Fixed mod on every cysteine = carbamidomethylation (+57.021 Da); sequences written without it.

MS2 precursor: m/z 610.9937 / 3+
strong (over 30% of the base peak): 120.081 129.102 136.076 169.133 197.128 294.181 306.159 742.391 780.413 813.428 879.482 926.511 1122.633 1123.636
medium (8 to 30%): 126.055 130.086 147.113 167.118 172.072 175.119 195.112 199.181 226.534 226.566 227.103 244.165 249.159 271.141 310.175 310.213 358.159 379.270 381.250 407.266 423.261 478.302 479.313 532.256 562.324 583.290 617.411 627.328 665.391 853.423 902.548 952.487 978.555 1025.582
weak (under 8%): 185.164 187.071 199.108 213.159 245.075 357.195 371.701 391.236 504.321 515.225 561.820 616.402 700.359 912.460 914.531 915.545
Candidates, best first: {"NGVKPMPEVVDELLYK": "very high, 99%"}
Formula: C83H135N19O25S | Monoisotopic mass: 1829.9597 Da | Precursor error: -0.2 ppm | Source protein: B12-binding domain/radical SAM domain protein, MJ_1487 family (Ferpe_1261, H9UCU8) | Protein positions: 208-223 | Protein's organism: Fervidobacterium pennivorans
Annotation:
ion	m/z
y1	147.113
y2	310.175
y3	423.261
y5	665.391
y6	780.413
y7	879.482
y8	978.555
b2	172.072
b3	271.141
b6	627.328
b8	853.423
b9	952.487
y1-H2O	129.102
y1-NH3	130.086
int(KPM)	357.195
int(DEL)	358.159
imm. Y	136.076

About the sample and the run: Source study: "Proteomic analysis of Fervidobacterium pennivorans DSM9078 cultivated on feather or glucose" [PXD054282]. Origin (species): Fervidobacterium pennivorans DSM 9078. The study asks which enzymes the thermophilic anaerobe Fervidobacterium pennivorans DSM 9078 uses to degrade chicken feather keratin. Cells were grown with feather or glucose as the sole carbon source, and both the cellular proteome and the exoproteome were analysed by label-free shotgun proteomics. Sample details: strain: DSM 9078; genome: CP003260. Digestion: trypsin. Acquisition instrument: Orbitrap Exploris 480.